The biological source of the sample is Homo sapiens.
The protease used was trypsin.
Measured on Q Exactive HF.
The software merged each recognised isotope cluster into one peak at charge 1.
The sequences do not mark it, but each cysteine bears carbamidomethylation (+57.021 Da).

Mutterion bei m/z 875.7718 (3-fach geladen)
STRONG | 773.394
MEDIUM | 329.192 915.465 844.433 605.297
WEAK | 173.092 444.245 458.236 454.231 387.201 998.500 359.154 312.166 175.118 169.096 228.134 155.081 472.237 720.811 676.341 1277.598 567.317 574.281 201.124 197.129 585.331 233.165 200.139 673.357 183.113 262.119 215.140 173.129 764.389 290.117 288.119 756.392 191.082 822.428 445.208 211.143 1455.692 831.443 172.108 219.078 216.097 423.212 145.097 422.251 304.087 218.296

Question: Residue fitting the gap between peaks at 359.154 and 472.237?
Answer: With a residue mass of 113.084, leucine or isoleucine (L/I) matches the gap of 113.083.

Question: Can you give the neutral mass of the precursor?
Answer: That works out to 2624.294 Da: (m/z − 1.00728) × 3.

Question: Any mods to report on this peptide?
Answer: Yes. Present: oxidation on M15.

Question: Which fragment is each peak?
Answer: 145.097 a2, 155.081 b2-H2O, 169.096 AP internal, 173.092 b2, 173.129 LS-CO internal, 175.118 y1, 183.113 LS-H2O internal, 200.139 NL-CO internal, 201.124 LS internal, 216.097 SQ internal, 219.078 M(ox)A internal, 228.134 NL internal, 262.119 FN internal, 288.119 TEG internal, 290.117 M(ox)AA internal, 312.166 y3-NH3, 329.192 y3, 359.154 b4, 387.201 y7++, 444.245 a5, 445.208 PAFE internal, 454.231 b5-H2O, 458.236 y4, 472.237 b5, 567.317 b6-H2O, 585.331 b6, 605.297 y5, 676.341 y6, 773.394 y7, 844.433 y8, 915.465 y9, 998.500 y10-CH4SO, 1277.598 y12

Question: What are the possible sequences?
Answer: ATEGILFFNLELSQM(ox)AAPAFEPGR
Reliability: firm, 99%

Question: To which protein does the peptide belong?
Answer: Exosome complex component RRP45 (EXOSC9, Q06265), residues 71 to 94.

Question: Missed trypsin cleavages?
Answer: No missed cleavages.